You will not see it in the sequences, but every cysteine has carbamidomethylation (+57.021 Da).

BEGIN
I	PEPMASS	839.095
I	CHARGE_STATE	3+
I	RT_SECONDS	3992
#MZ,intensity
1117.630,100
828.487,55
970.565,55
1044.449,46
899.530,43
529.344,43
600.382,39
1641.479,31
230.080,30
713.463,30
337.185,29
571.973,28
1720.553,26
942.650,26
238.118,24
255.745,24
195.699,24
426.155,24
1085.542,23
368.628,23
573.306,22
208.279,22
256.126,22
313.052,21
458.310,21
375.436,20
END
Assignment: EGEQTDADVVPASVFAADLAALGLR [90%]
PTMs: none | Formula: C109H175N29O39 | Calculated mass: 2514.2602 Da | Share of listed intensity explained: 53% | Cleavages seen: 9 of 24 | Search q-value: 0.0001 | Protein: RRM domain-containing protein (TGGT1_310570, S7UT45) | Species: Toxoplasma gondii
Fragment matches: 426.155 -> b4-H2O; 458.310 -> y4; 529.344 -> y5; 600.382 -> y6; 713.463 -> y7; 828.487 -> y8; 899.530 -> y9; 970.565 -> y10; 1044.449 -> b10; 1117.630 -> y11

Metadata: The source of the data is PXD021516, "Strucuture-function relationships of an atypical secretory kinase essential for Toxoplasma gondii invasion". The sample was prepared from Toxoplasma gondii GT1. enzyme=trypsin. The spectra were recorded on Q Exactive Plus.